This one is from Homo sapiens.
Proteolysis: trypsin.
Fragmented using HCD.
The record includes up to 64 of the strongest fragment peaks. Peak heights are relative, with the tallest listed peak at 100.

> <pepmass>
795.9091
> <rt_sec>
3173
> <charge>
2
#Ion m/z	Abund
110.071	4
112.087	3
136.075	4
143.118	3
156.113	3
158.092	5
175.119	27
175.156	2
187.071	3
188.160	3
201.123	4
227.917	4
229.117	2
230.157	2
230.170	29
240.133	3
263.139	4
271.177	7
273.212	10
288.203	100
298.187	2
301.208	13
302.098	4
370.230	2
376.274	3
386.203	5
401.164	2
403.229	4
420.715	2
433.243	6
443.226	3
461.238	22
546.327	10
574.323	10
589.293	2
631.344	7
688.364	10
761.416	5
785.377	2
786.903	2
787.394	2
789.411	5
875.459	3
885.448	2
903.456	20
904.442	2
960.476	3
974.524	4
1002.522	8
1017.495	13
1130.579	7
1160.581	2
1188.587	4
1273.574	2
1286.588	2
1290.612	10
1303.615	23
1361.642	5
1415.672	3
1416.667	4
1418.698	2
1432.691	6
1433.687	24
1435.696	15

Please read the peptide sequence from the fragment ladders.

Precursor (2+) at m/z 795.9091: neutral mass 1589.804 Da.

y series, read from the C-terminus, beginning at water plus a proton (19.018):
y1 175.119: +156.101 = R
y2 288.203: +113.084 = L/I
y3 403.229: +115.026 = D
y 589.293: +186.064 = perhaps W, or A + D, or E + G (order unknown)
y 960.476: +371.183 = residues left unassigned
y 1017.495: +57.019 = G
y 1130.579: +113.084 = L/I
y 1290.612: +160.033 = C(+57.02)
Mass difference, last y ion to MH+: 300.20 = A with the terminal +229.16

b ions in order from the N-terminus, measured from a proton (1.007):
b1 301.208: +300.201 = A with the terminal +229.16
b2 461.238: +160.030 = C(+57.02)
b3 574.323: +113.085 = L/I
b4 631.344: +57.021 = G
b5 688.364: +57.020 = G
b6 789.411: +101.047 = T
b7 903.456: +114.045 = N
b8 1002.522: +99.066 = V
b 1188.587: +186.065 = perhaps W, or A + D, or E + G (order unknown)
b 1303.615: +115.028 = D
Whole peptide (MH+, less water) minus the last b ion: 269.19 = perhaps L/I + R (order unknown)

The steps fix [TMT6plex]-AC[Carbamidomethyl]LGGTNV(186.065 Da)DLR, where a mass stands for residues that they leave open. L stands for leucine or isoleucine, which have the same mass.

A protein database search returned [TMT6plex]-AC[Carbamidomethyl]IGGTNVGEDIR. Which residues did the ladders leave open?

GE accounts for the 186.065 gap (calc. 186.064).
Peptide mass: 1589.803 Da (calculated).

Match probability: 0.99
Labelled peaks: imm(R-NH3) 112.087 | y1-NH3 158.092 | y1 175.119 | internal GE 187.071 | internal DI-CO 201.123 | internal DI 229.117 | tag ion 230.170 | y2-NH3 271.177 | a1 273.212 | y2 288.203 | b1 301.208 | internal GED 302.098 | y3-NH3 386.203 | internal VGED 401.164 | y3 403.229 | a2 433.243 | b2-H2O 443.226 | b2 461.238 | a3 546.327 | b3 574.323 | y5 589.293 | b4 631.344 | b5 688.364 | a6 761.416 | y7-NH3 785.377 | precursor-H2O 2+ 786.903 | precursor-NH3 2+ 787.394 | b6 789.411 | a7 875.459 | b7-H2O 885.448 | b7 903.456 | y9 960.476 | a8 974.524 | b8 1002.522 | y10 1017.495 | y11 1130.579 | b10 1188.587 | y12-NH3 1273.574 | b11-NH3 1286.588 | y12 1290.612 | b11 1303.615